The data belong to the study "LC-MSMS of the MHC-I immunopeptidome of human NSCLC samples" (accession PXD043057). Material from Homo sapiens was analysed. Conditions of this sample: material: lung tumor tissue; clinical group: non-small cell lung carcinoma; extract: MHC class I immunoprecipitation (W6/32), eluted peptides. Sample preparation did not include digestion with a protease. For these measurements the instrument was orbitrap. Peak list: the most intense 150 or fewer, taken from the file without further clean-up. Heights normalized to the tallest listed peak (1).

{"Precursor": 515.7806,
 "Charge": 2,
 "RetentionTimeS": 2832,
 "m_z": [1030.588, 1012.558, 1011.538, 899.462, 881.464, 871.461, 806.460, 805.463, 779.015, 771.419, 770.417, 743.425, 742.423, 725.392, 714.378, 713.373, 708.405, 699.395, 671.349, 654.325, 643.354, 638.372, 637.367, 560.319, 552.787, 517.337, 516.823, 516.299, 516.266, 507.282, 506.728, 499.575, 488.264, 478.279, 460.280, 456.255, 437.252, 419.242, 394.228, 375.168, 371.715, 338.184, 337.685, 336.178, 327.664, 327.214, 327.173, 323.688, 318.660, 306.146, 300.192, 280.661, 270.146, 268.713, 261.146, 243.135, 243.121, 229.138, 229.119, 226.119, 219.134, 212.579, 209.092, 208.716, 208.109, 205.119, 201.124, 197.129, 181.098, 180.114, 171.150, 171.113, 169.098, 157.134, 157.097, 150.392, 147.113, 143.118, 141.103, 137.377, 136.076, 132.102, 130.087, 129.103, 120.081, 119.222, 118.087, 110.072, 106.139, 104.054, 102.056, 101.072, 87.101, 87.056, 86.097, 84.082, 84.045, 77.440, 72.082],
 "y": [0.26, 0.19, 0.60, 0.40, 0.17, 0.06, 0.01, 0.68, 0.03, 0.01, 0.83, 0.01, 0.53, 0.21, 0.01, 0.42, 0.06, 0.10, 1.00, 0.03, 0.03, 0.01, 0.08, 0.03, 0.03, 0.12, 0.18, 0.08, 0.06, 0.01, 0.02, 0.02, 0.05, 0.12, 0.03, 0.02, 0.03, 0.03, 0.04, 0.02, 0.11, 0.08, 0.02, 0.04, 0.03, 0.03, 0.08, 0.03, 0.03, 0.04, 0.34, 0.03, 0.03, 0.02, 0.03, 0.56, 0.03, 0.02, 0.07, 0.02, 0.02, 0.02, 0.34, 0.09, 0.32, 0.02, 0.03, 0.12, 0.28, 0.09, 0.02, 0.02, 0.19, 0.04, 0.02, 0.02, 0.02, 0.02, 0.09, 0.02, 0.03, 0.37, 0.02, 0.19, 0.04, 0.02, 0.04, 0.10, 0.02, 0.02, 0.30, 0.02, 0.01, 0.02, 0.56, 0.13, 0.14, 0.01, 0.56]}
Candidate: AVRESQVEL, 99%
Modifications: none
Formula: C43H75N13O16
Monoisotopic mass: 1029.5455 Da
Precursor error: +1.1 ppm
Matched intensity: 45%
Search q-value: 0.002
Protein match: SNARE-associated protein Snapin (SNAPIN, O95295)
Residues: 46-54
Organism: Homo sapiens
Observed mass: 1029.547 Da
Residues the ladder does not order: A1-V2, S5-Q6
Ions assigned: y1 +L (132.102), y2 +E (261.146), b2 +AV (171.113), b3 +R (327.214), b4 +E (456.255), b6 +SQ (671.349), b6(2+) (336.178), b7 +V (770.417), b8 +E (899.462), y2-H2O (243.135), b6-NH3 (654.325), b6-H2O(2+) (327.173), b6-NH3(2+) (327.664), a2 (143.118), a6 (643.354), a7 (742.423), a8 (871.461), imm V (72.082), imm E-H2O (84.045), imm L/I (86.097), imm Q (101.072), imm E (102.056), imm L/I iso1 (87.101), a7 iso1 (743.425), b7 iso1 (771.419)